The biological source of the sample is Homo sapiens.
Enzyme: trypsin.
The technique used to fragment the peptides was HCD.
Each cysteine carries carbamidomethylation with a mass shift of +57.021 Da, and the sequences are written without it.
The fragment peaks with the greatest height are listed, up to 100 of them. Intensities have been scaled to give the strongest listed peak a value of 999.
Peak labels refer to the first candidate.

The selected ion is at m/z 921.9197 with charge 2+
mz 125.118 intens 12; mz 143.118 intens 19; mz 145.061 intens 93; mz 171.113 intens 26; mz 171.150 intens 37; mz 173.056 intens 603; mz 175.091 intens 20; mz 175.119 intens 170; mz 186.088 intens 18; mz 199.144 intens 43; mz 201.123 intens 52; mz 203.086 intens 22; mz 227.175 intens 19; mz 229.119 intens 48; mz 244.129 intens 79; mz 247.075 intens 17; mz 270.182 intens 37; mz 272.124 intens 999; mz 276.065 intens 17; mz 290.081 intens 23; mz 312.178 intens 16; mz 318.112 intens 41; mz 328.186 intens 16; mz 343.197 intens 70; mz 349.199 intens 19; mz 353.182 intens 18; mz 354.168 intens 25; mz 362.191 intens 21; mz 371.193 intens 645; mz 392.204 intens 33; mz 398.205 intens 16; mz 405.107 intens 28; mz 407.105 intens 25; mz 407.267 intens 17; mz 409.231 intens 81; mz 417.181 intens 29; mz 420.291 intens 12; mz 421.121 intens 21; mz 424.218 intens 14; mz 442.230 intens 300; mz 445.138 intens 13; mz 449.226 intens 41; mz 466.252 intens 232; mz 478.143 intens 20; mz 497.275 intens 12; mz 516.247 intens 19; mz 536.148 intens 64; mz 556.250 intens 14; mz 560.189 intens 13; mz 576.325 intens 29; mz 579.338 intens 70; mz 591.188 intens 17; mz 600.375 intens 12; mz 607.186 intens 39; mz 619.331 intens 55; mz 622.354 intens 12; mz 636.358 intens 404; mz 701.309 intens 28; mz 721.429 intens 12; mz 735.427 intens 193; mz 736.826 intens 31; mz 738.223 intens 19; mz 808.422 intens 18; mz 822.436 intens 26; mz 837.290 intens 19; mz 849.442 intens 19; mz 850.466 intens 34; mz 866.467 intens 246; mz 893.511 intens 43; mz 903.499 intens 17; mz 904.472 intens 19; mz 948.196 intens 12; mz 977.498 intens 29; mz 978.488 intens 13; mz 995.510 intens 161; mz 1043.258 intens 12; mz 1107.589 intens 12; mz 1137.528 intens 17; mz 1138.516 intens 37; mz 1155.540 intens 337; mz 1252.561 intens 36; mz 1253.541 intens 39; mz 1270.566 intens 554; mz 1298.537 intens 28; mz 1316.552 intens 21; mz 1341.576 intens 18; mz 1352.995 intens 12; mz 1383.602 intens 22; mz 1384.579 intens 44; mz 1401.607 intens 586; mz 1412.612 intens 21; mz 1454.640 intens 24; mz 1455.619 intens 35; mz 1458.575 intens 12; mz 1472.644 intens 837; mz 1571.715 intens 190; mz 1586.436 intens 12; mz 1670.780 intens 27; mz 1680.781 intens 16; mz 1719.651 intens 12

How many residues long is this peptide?
It has 16 residues.

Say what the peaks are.
175.119 (y1 +R) | 312.178 (y2 +H) | 409.231 (y3 +P) | 466.252 (y4 +G) | 579.338 (y5 +L) | 636.358 (y6 +G) | 735.427 (y7 +V) | 866.467 (y8 +M) | 995.510 (y9 +E) | 1155.540 (y10 +C) | 1270.566 (y11 +D) | 1401.607 (y12 +M) | 701.309 (y12++) | 1472.644 (y13 +A) | 736.826 (y13++) | 1571.715 (y14 +V) | 1670.780 (y15 +V) | 173.056 (b1 +(+43.01)-E) | 272.124 (b2 +V) | 371.193 (b3 +V) | 442.230 (b4 +A) | 392.204 (y3-NH3) | 449.226 (y4-NH3) | 619.331 (y6-NH3) | 849.442 (y8-NH3) | 977.498 (y9-H2O) | 978.488 (y9-NH3) | 1137.528 (y10-H2O) | 1138.516 (y10-NH3) | 1252.561 (y11-H2O) | 1253.541 (y11-NH3) | 1383.602 (y12-H2O) | 1384.579 (y12-NH3) | 1454.640 (y13-H2O) | 1455.619 (y13-NH3) | 353.182 (b3-H2O) | 424.218 (b4-H2O) | 145.061 (a1) | 244.129 (a2) | 343.197 (a3) | 143.118 (VA-CO internal) | 171.113 (VA internal) | 171.150 (VV-CO internal) | 175.091 (AM-CO internal) | 199.144 (VV internal) | 203.086 (AM internal) | 247.075 (MD internal) | 270.182 (VVA internal) | 276.065 (DC internal) | 290.081 (CE internal) | 318.112 (AMD internal) | 405.107 (DCE internal) | 407.105 (MDC internal) | 417.181 (VAMD internal) | 421.121 (CEM internal) | 478.143 (AMDC internal) | 536.148 (MDCE internal)

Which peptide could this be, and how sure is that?
(+43.01)-EVVAMDCEMVGLGPHR
Probability: 0.99

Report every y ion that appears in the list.
y1, y2, y3, y4, y5, y6, y7, y8, y9, y10, y11, y12, y13, y14 and y15.